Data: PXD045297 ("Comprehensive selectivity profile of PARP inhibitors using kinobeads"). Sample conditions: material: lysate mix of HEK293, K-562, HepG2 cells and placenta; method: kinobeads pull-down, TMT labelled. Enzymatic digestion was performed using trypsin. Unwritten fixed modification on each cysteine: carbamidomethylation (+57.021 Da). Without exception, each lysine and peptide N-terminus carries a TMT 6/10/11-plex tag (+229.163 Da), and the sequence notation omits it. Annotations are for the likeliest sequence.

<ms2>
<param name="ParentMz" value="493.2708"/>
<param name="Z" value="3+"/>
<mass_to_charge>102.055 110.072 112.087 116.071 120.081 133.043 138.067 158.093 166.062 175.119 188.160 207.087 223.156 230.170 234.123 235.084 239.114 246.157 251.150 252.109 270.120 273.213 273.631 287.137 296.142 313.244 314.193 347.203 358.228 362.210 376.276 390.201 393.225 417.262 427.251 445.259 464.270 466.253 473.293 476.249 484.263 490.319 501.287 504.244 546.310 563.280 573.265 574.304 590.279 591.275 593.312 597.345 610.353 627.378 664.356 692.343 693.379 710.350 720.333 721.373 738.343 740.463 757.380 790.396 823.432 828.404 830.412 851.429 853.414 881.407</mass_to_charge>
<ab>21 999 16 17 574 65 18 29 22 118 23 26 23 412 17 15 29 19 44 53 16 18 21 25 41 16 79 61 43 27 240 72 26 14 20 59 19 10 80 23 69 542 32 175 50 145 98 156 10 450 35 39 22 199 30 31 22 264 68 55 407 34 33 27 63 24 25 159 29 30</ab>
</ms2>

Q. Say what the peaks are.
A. 376.276 [y1 +K] | 490.319 [y2 +N] | 627.378 [y3 +H] | 314.193 [y3^2] | 740.463 [y4 +L] | 390.201 [b1 +C] | 504.244 [b2 +N] | 591.275 [b3 +S] | 738.343 [b4 +F] | 851.429 [b5 +L] | 473.293 [y2-17] | 610.353 [y3-17] | 573.265 [b3-18] | 720.333 [b4-18] | 362.210 [a1] | 476.249 [a2] | 563.280 [a3] | 710.350 [a4] | 823.432 [a5] | 223.156 [LH-28 internal] | 251.150 [LH internal] | 252.109 [HN internal] | 110.072 [Imm-H] | 120.081 [Imm-F] | 133.043 [Imm-C(cam)] | 230.170 [tag ion]

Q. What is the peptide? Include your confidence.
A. CNSFLHNK 0.99

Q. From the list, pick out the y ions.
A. y1, y2, y3 and y4.

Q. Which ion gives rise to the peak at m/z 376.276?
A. At m/z 376.276 the ion is y1, which denotes the last residue (K), charge 1+.

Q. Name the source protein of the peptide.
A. Mitogen-activated protein kinase kinase kinase 20 (MAP3K20, Q9NYL2), residues 273 to 280.